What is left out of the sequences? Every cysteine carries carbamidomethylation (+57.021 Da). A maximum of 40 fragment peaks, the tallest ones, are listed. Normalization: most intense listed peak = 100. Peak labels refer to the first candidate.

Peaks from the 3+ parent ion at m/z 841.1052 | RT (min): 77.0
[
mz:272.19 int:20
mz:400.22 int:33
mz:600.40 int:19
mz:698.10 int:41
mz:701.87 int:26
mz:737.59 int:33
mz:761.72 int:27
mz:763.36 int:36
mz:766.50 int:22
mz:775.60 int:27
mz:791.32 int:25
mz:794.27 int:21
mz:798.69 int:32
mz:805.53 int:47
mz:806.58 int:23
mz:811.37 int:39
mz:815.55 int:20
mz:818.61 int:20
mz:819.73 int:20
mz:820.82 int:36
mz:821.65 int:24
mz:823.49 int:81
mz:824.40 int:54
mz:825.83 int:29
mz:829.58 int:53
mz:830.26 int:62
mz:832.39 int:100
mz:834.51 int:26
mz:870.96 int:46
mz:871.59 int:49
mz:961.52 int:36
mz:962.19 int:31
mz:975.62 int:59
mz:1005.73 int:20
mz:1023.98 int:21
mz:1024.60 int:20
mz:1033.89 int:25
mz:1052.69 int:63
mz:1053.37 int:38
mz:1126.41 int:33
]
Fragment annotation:
400.22  y3+
600.40  y5+
763.36  y6+
834.51  y7+
823.49  y15++
775.60  b7+
701.87  b13++
737.59  b14++
794.27  b15++
961.52  b18++
870.96  b17-H2O++
1052.69  b20-H2O++
272.19  y2+ or b3+
Proposed peptide: TGLVM(+15.99)QETEQGLVALTAYSLQPR
Est. probability: 90%
Other candidates: none
Formula: C109H181N29O37S
Theoretical neutral mass: 2520.2894 Da
Mass error: +1.7 ppm
Taxon: Homo sapiens
Neutral mass: 2520.294 Da
Residues whose order the peaks leave open: T1-E7, E9-V13, S19-L20, Q21-R23

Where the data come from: Source organism: Homo sapiens. The sample: material: decellularized left ventricular extracellular matrix (pooled). Enzymatic digestion was performed using trypsin. Which instrument and fragmentation? LTQ Orbitrap and CID. Fragment tolerance: 0.5 m/z.